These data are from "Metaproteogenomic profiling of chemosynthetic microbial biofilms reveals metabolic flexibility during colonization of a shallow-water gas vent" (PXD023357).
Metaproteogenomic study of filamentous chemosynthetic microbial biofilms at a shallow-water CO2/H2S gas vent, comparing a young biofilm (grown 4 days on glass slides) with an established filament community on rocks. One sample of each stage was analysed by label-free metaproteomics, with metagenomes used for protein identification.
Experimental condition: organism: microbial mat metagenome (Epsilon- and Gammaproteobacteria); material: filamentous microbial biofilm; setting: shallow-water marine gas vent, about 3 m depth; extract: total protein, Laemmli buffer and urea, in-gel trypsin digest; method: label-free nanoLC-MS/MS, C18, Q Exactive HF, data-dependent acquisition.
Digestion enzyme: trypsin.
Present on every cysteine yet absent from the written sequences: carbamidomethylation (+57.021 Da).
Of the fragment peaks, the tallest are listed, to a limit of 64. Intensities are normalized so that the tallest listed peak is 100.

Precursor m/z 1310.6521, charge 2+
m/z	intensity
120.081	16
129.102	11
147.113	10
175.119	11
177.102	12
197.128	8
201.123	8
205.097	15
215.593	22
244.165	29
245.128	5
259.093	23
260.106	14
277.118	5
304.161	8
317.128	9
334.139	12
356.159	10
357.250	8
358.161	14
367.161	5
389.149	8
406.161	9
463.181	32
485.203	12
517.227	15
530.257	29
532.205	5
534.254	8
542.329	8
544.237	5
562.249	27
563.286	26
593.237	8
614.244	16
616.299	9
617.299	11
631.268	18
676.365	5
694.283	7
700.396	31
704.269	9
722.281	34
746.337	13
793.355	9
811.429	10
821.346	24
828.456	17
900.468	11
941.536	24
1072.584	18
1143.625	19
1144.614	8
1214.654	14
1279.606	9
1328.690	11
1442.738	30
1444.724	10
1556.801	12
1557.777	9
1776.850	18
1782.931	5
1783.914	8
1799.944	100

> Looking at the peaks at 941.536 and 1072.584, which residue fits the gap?
It works out to 131.048, which fits methionine (M) (residue mass 131.040).

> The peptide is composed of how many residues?
24 residues long.

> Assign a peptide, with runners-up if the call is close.
* GFEEVCVPFINNAAMLQGTGQLPK, 99%

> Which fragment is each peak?
147.113	y1
244.165	y2
357.250	y3
542.329	y5
700.396	y7
828.456	y8
941.536	y9
1072.584	y10
1143.625	y11
1214.654	y12
1328.690	y13
1442.738	y14
1799.944	y17
900.468	y17 2+
205.097	b2
334.139	b3
463.181	b4
562.249	b5
722.281	b6
821.346	b7
129.102	y1-H2O
811.429	y8-NH3
1782.931	y17-NH3
544.237	b5-H2O
704.269	b6-H2O
177.102	a2
534.254	a5
694.283	a6
793.355	a7
197.128	int(VP)
245.128	int(PF)
259.093	int(EE)
260.106	int(VC)
277.118	int(FE)
358.161	int(EEV)
389.149	int(EVC)
406.161	int(FEE)
120.081	immonium F

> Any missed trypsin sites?
Zero missed sites.

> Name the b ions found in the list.
b2, b3, b4, b5, b6 and b7.